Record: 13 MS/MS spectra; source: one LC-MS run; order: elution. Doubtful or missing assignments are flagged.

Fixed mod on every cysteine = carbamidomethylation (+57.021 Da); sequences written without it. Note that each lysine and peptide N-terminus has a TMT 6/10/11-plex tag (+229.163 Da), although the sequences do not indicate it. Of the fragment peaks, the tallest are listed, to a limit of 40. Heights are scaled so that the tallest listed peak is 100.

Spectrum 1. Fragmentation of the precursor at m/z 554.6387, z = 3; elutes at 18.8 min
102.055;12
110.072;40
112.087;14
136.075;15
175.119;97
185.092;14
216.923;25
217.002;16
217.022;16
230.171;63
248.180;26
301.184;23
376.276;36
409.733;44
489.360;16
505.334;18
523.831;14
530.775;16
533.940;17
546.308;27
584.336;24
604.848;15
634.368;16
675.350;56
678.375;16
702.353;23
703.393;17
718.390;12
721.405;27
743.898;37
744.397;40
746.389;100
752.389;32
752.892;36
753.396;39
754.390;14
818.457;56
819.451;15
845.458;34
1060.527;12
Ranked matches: {"SAGRPPGTGVVYDR as its M+1 isotope": "very low"}
Precursor neutral mass: 1660.894 Da (M+1 peak)
Annotation: y1 (175.12), tag ion (230.17), b13^2+i (744.40), b13^2 (743.90), b10-H2O^2 (546.31), b4-NH3 (584.34), b4^2 (301.18), y10^2 (530.78), imm(Y) (136.08), b11^2 (604.85), imm(R-NH3) (112.09), y10 (1060.53)

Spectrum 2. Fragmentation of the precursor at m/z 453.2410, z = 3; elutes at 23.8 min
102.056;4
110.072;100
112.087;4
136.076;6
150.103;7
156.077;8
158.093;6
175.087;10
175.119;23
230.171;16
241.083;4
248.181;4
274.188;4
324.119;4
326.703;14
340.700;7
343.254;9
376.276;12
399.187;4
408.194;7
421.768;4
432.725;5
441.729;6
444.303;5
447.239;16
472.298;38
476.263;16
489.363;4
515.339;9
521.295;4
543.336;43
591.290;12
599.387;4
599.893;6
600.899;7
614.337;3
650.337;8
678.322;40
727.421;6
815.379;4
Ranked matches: {"LEAHSDW(ox)VR": "fairly high"}
Protein match: Protein SEC13 homolog (Sec13, Q5XFW8) | Precursor neutral mass: 1356.701 Da
Annotation: imm(H) (110.07), b3 (543.34), y5 (678.32), b2 (472.30), y1 (175.12), p-H2O^3 (447.24), tag ion (230.17), y3 (476.26), y4 (591.29), a3 (515.34), b1 (343.25), b4^2 (340.70), y6^2 (408.19), y1-NH3 (158.09), b6^2 (441.73), b6-H2O^2 (432.73), a2 (444.30), imm(R-NH3) (112.09), imm(E) (102.06), y6-H2O^2 (399.19), y6 (815.38), y2 (274.19)

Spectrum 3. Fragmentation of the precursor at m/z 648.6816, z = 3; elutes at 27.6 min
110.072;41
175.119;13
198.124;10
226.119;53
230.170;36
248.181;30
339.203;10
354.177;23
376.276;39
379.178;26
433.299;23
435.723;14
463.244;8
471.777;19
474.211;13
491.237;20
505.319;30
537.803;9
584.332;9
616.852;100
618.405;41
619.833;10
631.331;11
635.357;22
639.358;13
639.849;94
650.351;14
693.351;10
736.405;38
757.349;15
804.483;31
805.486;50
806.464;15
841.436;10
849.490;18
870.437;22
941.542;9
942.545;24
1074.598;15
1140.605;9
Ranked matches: {"M(ox)HN(deam)QIPQITSDGK": "medium", "M(ox)HNQ(deam)IPQITSDGK": "very low"}
Protein match: ATP-dependent RNA helicase DDX1 (Ddx1, Q641Y8) | Precursor neutral mass: 1943.023 Da
Annotation, assuming the first: imm(H) (110.07), y1 (376.28), y5 (736.41), tag ion (230.17), b4^2 (379.18), y2 (433.30), b5 (870.44), y4 (635.36), y6 (849.49), y8 (1074.60), b4 (757.35), b5^2 (435.72), b4-CH4SO (693.35), internal QIP (339.20), y8^2 (537.80)

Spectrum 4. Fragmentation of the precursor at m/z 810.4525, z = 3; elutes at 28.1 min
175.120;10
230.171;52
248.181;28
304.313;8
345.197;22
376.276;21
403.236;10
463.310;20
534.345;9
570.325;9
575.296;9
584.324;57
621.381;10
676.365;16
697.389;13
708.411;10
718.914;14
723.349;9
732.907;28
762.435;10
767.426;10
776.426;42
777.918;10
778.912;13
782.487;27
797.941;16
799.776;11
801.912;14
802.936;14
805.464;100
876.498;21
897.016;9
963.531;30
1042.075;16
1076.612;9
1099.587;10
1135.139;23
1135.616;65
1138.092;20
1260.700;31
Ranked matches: {"DAGYSSKPSLSAPSSASK as its M+2 isotope": "high"}
Protein match: CD2-associated protein (Cd2ap, F1LRS8) | Precursor neutral mass: 2428.336 Da (M+2 peak)
Annotation: y6 (805.46), b7^2 (584.32), tag ion (230.17), b11^2 (776.43), y11 (1260.70), y8 (963.53), b10^2 (732.91), b1 (345.20), y1 (376.28), y7 (876.50), y2 (463.31), b9^2 (676.37), y17^2 (1042.08), b12-H2O^2 (802.94), b11-H2O^2 (767.43), y4 (621.38), y6^2 (403.24), y5 (708.41), b5 (723.35), y3 (534.35), y9 (1076.61)

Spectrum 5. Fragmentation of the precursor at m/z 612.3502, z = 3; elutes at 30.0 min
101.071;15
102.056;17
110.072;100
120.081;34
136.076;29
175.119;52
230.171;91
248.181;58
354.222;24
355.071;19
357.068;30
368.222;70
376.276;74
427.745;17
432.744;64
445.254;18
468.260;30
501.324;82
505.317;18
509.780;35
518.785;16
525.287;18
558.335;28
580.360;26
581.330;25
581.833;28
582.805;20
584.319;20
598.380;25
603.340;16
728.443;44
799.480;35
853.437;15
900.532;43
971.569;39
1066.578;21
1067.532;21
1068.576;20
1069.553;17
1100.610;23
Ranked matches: {"VTAPHEATAGIIGVNR": "high"}
Protein match: Clathrin heavy chain 1 (Cltc, P11442) | Precursor neutral mass: 1834.029 Da | Peptide ends: one end was not made by the enzyme
Annotation: imm(H) (110.07), tag ion (230.17), b3 (501.32), b5^2 (368.22), b6^2 (432.74), y1 (175.12), y7 (728.44), y9 (900.53), y10 (971.57), y8 (799.48), b8-H2O^2 (509.78), b7^2 (468.26), y5 (558.34), b4-H2O (580.36), b4 (598.38), y11 (1100.61), y4 (445.25), imm(E) (102.06), b8^2 (518.79)

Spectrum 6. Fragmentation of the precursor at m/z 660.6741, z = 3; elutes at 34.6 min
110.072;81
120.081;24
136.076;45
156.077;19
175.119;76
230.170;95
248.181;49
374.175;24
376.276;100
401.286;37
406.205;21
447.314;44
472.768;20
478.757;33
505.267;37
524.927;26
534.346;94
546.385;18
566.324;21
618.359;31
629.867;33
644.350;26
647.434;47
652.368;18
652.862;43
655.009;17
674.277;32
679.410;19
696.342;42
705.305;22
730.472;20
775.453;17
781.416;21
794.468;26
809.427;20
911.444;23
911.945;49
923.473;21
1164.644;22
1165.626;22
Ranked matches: {"WLHNEDQMAVEK with a sodium ion in place of a proton (+21.982 Da); the site is not settled": "very low", "GGPGGPPGPLMEQMGGRR": "very low"}
Precursor neutral mass: 1979.000 Da
Annotation, assuming the first: y1 (376.28), tag ion (230.17), imm(H) (110.07), p-NH3^3 (655.01)

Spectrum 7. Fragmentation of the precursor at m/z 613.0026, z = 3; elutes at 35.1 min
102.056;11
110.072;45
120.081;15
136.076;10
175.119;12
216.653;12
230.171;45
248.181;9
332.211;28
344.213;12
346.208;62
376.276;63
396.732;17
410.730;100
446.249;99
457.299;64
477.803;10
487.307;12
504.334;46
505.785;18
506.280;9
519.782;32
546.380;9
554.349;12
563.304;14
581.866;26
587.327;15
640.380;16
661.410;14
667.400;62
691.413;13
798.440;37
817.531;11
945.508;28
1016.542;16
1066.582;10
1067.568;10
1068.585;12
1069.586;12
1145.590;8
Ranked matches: {"NIPHEAFMYQK as its M+1 isotope": "high"}
Protein match: 4'-phosphopantetheine phosphatase (Pank4, Q923S8) | Precursor neutral mass: 1835.986 Da (M+1 peak)
Annotation: b5^2 (410.73), b6^2 (446.25), b2 (457.30), y1 (376.28), y3 (667.40), b4^2 (346.21), y2 (504.33), tag ion (230.17), imm(H) (110.07), y4 (798.44), b7^2 (519.78), y5 (945.51), y6 (1016.54), imm(F) (120.08), b4 (691.41), b1 (344.21), b3 (554.35), y2-NH3 (487.31), imm(E) (102.06), imm(Y) (136.08), y7 (1145.59)

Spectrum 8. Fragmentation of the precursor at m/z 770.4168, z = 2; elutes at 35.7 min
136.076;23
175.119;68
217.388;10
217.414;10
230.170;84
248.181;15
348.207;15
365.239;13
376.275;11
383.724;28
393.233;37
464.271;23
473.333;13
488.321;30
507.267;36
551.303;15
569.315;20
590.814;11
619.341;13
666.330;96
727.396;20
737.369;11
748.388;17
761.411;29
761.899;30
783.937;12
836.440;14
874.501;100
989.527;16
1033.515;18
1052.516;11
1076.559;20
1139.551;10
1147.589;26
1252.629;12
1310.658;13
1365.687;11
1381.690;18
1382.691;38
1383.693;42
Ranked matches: {"YASN(deam)AVSESLIR": "high"}
Protein match: Aspartyl aminopeptidase (Dnpep, A6JW17) | Precursor neutral mass: 1538.819 Da
Annotation: y8 (874.50), b4 (666.33), tag ion (230.17), y1 (175.12), b1 (393.23), y4 (488.32), p-NH3^2 (761.90), p-H2O^2 (761.41), y11 (1147.59), imm(Y) (136.08), b2 (464.27), y10 (1076.56), y9 (989.53), b3 (551.30), b6 (836.44), a1 (365.24), b10 (1252.63), b5 (737.37), b8 (1052.52), b9 (1139.55)

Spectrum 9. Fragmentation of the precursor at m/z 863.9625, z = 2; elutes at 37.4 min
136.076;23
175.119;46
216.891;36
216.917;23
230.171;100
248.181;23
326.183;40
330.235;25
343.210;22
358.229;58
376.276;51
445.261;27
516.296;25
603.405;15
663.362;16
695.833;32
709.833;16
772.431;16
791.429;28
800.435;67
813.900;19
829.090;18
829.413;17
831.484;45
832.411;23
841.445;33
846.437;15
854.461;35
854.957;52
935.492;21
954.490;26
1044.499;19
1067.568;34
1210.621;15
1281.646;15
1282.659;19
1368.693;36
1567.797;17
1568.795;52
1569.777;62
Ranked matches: {"QSAFQYLQSTPAR as its M+1 isotope": "high"}
Protein match: Cartilage intermediate layer protein (Cilp, A0ABK0LIQ2) | Precursor neutral mass: 1725.910 Da (M+1 peak)
Annotation: tag ion (230.17), b1 (358.23), p-NH3^2 (854.96), y1 (175.12), y3-NH3 (326.18), y12 (1368.69), p-H2O^2 (854.46), b7 (1067.57), b5 (791.43), b2 (445.26), b6 (954.49), b3 (516.30), a1 (330.24), imm(Y) (136.08), y3 (343.21), y8 (935.49), b9 (1282.66), y7 (772.43), b4 (663.36), y11 (1281.65), y10 (1210.62)

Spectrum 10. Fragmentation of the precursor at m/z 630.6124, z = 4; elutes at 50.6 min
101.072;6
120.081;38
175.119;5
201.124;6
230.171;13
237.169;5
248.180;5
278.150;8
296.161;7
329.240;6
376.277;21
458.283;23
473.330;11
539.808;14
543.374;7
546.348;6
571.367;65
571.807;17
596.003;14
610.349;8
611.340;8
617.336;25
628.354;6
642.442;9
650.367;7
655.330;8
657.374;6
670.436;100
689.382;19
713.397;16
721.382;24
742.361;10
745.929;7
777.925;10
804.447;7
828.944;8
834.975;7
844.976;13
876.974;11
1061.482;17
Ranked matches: none found
Precursor neutral mass: 2518.420 Da

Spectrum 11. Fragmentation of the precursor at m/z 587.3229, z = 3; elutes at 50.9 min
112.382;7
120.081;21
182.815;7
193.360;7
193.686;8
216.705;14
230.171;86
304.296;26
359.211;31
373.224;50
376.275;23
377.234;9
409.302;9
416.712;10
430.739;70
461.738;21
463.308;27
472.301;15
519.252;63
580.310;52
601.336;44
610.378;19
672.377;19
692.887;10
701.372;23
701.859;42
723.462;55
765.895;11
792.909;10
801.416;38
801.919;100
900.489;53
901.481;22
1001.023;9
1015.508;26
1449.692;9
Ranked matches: {"ELEALDDIFSK, carrying a sodium ion in place of a proton (+21.982 Da) at an undetermined site": "fairly high"}
Protein match: Neudesin (Nenf, Q6IUR5) | Precursor neutral mass: 1758.947 Da
Annotation: tag ion (230.17), y5^2 (430.74), y4 (723.46), b6 (900.49), y8^2 (580.31), b3 (601.34), b1 (359.21), y2 (463.31), y1 (376.28), y10^2 (701.37), imm(F) (120.08), y3 (610.38), b4 (672.38), b2 (472.30)

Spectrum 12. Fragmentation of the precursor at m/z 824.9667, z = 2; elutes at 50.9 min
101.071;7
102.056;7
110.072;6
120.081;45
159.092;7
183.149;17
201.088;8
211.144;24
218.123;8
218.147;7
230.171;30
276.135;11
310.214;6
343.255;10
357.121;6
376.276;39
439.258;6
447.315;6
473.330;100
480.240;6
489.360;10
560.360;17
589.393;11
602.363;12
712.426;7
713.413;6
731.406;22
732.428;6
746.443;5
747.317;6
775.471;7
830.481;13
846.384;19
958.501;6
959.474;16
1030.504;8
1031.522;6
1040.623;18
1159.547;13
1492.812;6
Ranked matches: {"IQ(deam)ELEDMLAK": "low"}
Precursor neutral mass: 1647.919 Da
Annotation: y1 (376.28), tag ion (230.17), b1 (343.26), imm(E) (102.06), b6 (958.50), y2 (447.32)

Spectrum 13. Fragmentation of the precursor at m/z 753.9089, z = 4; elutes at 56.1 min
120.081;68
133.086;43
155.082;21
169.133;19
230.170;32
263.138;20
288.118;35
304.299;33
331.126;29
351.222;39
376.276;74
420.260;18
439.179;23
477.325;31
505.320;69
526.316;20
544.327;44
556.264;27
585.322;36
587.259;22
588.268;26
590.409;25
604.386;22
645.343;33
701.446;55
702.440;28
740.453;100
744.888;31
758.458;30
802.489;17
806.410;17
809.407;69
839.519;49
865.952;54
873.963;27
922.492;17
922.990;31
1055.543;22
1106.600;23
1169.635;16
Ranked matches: no peptide assigned
Precursor neutral mass: 3011.606 Da

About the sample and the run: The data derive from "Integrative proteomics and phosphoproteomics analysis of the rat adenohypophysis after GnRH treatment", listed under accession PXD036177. The sample analysed here came from Rattus norvegicus. Sample details: material: adenohypophysis; multiplexed conditions: negative control and GnRH (gonadorelin) treated. For digestion, trypsin was used. The measurements used Q Exactive HF as the mass spectrometer and HCD for fragmentation.